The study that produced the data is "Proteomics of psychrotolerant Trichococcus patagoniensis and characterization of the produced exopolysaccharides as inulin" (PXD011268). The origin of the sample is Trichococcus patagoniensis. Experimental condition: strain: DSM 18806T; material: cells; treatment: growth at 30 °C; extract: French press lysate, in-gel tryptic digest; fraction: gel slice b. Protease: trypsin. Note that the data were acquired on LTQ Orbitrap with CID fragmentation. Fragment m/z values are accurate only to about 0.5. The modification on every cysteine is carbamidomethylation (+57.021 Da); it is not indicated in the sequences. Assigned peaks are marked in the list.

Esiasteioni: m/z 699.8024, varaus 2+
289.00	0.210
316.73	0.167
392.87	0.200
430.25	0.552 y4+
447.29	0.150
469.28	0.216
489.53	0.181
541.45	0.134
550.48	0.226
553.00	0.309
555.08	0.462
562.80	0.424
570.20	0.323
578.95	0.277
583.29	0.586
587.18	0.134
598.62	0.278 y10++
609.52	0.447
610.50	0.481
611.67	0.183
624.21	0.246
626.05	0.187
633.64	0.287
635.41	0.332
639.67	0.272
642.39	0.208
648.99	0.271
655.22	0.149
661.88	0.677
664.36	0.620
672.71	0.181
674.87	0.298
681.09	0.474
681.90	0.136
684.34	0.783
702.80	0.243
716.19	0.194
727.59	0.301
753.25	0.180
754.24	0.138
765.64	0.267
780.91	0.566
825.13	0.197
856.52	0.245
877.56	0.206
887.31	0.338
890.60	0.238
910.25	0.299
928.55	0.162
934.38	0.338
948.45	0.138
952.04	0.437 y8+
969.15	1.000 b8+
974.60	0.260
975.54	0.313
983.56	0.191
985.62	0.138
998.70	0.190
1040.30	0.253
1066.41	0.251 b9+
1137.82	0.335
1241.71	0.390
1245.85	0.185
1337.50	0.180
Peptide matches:
#1 SDMIDEFMPKGE 90%
Bond coverage: 4 of 11
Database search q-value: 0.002
Precursor neutral mass: 1397.590 Da
Stretches of unproven order: S1-D2, M3-I4, D5-M8, K10-E12